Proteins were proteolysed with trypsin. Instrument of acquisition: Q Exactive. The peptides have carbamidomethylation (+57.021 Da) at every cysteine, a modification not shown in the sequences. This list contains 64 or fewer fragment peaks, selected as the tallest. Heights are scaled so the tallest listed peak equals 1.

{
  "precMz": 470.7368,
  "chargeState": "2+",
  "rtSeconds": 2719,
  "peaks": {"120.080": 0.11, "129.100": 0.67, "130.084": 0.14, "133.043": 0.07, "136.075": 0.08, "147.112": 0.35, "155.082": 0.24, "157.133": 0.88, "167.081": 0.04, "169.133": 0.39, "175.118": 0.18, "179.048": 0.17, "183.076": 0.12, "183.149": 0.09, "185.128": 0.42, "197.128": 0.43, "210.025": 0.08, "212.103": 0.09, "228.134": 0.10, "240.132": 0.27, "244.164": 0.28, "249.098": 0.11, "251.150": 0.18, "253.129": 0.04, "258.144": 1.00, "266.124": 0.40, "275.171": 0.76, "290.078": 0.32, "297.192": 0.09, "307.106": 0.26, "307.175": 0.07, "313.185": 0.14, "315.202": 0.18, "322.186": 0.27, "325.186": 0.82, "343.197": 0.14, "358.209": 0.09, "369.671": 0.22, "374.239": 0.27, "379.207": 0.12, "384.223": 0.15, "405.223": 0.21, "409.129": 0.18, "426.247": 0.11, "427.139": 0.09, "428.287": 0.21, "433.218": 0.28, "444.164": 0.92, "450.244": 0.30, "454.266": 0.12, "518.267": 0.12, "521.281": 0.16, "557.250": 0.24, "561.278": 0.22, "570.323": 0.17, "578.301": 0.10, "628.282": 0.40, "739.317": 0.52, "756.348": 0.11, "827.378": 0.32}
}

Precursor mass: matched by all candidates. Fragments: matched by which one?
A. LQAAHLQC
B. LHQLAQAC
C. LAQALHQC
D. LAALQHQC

C. Count of matched b and y ions: 8 for A, 4 for B, 10 for C and 6 for D.

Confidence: 99%
Marked peaks:
  133.043 imm(C(cam))
  157.133 a2+
  179.048 y1+
  185.128 b2+
  290.078 y2-NH3+
  307.106 y2+
  313.185 b3+
  322.186 internal-ALH
  379.207 internal-LHQ
  384.223 b4+
  427.139 y3-NH3+
  444.164 y3+
  450.244 internal-QALH
  557.250 y4+
  628.282 y5+
  739.317 y6-NH3+
  756.348 y6+
  827.378 y7+